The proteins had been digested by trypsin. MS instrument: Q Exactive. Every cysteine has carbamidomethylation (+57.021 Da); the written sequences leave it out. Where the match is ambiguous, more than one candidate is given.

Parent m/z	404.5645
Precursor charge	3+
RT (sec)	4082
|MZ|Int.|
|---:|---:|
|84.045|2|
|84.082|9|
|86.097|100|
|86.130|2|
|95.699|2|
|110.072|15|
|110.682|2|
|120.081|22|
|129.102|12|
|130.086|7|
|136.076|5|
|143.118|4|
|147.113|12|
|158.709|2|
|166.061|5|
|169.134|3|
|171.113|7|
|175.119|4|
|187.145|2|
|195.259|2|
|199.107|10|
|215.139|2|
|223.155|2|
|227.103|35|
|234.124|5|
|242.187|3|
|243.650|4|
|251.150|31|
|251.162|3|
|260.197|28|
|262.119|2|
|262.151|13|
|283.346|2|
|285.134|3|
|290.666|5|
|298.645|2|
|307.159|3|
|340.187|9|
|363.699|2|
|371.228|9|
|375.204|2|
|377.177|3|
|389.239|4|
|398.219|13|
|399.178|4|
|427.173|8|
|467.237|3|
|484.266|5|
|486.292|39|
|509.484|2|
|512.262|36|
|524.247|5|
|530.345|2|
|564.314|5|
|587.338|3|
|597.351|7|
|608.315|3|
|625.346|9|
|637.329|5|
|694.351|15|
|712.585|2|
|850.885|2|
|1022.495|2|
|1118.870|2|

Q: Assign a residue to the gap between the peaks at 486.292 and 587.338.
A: With a residue mass of 101.048, threonine (T) matches the gap of 101.046.

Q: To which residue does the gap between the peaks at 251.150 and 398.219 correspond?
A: A gap of 147.069 fits phenylalanine (F), residue mass 147.068.

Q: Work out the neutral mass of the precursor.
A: M = (m/z − 1.00728) × 3 = 1210.672 Da.

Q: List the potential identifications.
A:
1. LHFNITPEIK (99%)

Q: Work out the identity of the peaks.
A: 147.113 [y1] | 260.197 [y2] | 389.239 [y3] | 486.292 [y4] | 243.650 [y4 2+] | 587.338 [y5] | 251.150 [b2] | 398.219 [b3] | 512.262 [b4] | 625.346 [b5] | 363.699 [b6 2+] | 129.102 [y1-H2O] | 130.086 [y1-NH3] | 242.187 [y2-H2O] | 371.228 [y3-H2O] | 608.315 [b5-NH3] | 223.155 [a2] | 484.266 [a4] | 597.351 [a5] | 171.113 [internal TP-CO] | 187.145 [internal IT-CO] | 199.107 [internal TP] | 215.139 [internal IT] | 227.103 [internal PE] | 234.124 [internal FN-CO] | 262.119 [internal FN] | 285.134 [internal HF] | 340.187 [internal PEI] | 375.204 [internal FNI] | 399.178 [internal HFN] | 84.045 [Imm-E-H2O] | 84.082 [Imm-K-NH3] | 86.097 [Imm-L/I] | 110.072 [Imm-H] | 120.081 [Imm-F]

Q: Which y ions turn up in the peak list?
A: y1, y2, y3, y4 and y5.